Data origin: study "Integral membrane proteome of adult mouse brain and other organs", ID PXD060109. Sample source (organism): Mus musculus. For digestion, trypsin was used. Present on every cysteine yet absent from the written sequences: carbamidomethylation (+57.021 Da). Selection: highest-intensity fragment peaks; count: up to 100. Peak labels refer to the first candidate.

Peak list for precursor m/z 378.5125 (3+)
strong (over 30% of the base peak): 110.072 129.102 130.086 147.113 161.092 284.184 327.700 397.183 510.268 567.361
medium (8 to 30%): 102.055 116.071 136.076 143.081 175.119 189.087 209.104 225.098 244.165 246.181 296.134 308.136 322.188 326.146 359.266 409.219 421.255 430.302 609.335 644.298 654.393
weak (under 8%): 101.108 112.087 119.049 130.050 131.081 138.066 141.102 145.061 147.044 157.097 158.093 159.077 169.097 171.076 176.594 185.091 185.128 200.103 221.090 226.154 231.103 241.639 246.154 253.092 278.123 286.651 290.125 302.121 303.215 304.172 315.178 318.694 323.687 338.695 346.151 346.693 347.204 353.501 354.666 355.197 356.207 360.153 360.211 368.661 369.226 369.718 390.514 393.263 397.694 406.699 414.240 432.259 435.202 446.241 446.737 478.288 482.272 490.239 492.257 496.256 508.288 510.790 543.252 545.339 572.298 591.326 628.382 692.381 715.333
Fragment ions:
y1	147.11
y3^2	200.10
y5	543.25
y6	644.30
y7	715.33
y8^2	406.70
b2	221.09
y1-18	129.10
y1-17	130.09
y8-18^2	397.69
imm K	101.11
imm H	110.07
imm Y	136.08
Candidate sequences:
1. YGTPATSGHDK - secure, 99%
Calculated mass: 1132.5149 Da
Mass error: +0.7 ppm
Matched intensity: 31%
Bond coverage: 7 of 10
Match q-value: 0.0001
From protein: Sodium/hydrogen exchanger 7 (Slc9a7, Q8BLV3)
Organism: Mus musculus
Measured neutral mass: 1132.516 Da